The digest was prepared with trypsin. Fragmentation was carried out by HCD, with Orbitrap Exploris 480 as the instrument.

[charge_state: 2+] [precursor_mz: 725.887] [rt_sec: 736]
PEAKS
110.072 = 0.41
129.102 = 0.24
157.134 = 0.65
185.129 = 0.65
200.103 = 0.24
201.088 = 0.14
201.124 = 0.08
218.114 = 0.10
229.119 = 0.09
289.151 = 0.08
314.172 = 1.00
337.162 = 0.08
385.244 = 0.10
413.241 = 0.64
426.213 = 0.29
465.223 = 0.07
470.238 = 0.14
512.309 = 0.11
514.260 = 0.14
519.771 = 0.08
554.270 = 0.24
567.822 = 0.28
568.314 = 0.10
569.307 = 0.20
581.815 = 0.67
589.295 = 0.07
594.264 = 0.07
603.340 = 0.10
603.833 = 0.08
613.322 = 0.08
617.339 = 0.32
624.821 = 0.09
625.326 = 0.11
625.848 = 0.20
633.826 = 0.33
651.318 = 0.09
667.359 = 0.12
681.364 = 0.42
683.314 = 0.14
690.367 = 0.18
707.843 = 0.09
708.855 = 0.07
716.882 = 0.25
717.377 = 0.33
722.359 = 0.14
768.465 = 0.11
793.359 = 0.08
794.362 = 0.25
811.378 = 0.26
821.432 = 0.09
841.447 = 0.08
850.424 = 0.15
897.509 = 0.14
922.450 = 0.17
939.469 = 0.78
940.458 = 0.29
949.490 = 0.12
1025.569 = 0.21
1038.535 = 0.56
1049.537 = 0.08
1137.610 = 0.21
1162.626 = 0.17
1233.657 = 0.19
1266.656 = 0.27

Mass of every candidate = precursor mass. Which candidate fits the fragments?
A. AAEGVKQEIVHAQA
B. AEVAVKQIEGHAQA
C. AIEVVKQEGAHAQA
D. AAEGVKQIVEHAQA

C, namely AIEVVKQEGAHAQA.

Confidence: 0.99
What each peak is:
218.114 y2
289.151 y3
426.213 y4
554.270 y6
683.314 y7
811.378 y8
939.469 y9
470.238 y9++
1038.535 y10
519.771 y10++
1137.610 y11
569.307 y11++
1266.656 y12
633.826 y12++
690.367 y13++
185.129 b2
314.172 b3
413.241 b4
512.309 b5
768.465 b7
897.509 b8
1025.569 b10
1162.626 b11
581.815 b11++
1233.657 b12
617.339 b12++
681.364 b13++
200.103 y2-H2O
201.088 y2-NH3
793.359 y8-H2O
922.450 y9-NH3
624.821 y12-H2O++
157.134 a2
385.244 a4
716.882 precursor-H2O++
717.377 precursor-NH3++
201.124 internal-EV-CO
229.119 internal-EV
337.162 internal-HAQ
110.072 immonium H
625.326 y12-H2O++ isotope